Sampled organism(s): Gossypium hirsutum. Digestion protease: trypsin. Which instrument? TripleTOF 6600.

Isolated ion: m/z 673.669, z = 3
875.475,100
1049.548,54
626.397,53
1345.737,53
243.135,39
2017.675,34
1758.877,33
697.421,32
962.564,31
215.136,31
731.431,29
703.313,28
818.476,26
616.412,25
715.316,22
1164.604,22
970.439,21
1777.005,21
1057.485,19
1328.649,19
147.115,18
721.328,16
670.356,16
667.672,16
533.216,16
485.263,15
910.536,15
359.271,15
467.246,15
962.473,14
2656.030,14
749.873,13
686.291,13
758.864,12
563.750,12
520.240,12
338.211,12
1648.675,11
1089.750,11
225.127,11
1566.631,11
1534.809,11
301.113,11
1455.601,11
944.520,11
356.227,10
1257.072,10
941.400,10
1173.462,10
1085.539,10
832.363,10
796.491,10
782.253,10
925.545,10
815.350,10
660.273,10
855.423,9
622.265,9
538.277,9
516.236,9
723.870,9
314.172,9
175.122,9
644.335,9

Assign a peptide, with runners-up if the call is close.
EILEANGQDSSGSDASVVIK
Posterior probability: 99%
Could also be: -

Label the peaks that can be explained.
y9 = 875.48, y11 = 1049.55, b2 = 243.14, y18-H2O = 1758.88, a2 = 215.14, y7 = 731.43, y8 = 818.48, y6 = 616.41, b9 = 970.44, b10 = 1057.49, y1 = 147.12, precursor-H2O³⁺ = 667.67, b4 = 485.26, y3 = 359.27, b4-H2O = 467.25, y16-H2O²⁺ = 758.86, b3-H2O = 338.21, b2-H2O = 225.13, internal GQD = 301.11, y10-H2O = 944.52, b8 = 855.42, b5-H2O = 538.28, internal LEA = 314.17

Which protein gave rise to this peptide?
Poly [ADP-ribose] polymerase (LOC107959367, A0A1U8PIA4), residues 82 to 101 (not unique: other genes encoding it, 1).